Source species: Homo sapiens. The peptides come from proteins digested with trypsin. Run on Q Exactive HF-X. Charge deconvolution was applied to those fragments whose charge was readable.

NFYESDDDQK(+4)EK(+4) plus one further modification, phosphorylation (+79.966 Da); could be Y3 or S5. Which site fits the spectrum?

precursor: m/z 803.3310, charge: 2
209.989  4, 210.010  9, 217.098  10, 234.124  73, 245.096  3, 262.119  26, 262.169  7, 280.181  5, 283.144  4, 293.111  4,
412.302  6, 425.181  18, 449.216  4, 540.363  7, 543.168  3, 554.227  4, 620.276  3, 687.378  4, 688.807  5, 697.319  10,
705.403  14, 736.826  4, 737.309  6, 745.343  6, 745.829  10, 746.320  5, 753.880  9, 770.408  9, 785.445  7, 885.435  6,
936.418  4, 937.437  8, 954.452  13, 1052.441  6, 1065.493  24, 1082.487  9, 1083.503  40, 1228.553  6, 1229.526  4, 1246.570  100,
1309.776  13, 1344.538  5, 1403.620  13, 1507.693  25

The peptide is NFYES(ph)DDDQK(+4)EK(+4); the site is S5. What is seen for b3 at 425.181, b4 at 554.227 and y8 at 1052.441 fits S5 and does not fit Y3.

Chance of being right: 99%
Assigned peaks:
| m/z | ion |
|---|---|
| 234.124 | a2 |
| 245.096 | b2-17 |
| 262.119 | b2 |
| 262.169 | y2-18 |
| 280.181 | y2 |
| 293.111 | internal YE |
| 412.302 | y3 |
| 425.181 | b3 |
| 540.363 | y4 |
| 554.227 | b4 |
| 697.319 | y11-98^2+ |
| 737.309 | y11-18^2+ |
| 746.320 | y11^2+ |
| 770.408 | y6 |
| 885.435 | y7 |
| 954.452 | y8-98 |
| 1052.441 | y8 |
| 1083.503 | y9-98 |
| 1246.570 | y10-98 |
| 1344.538 | y10 |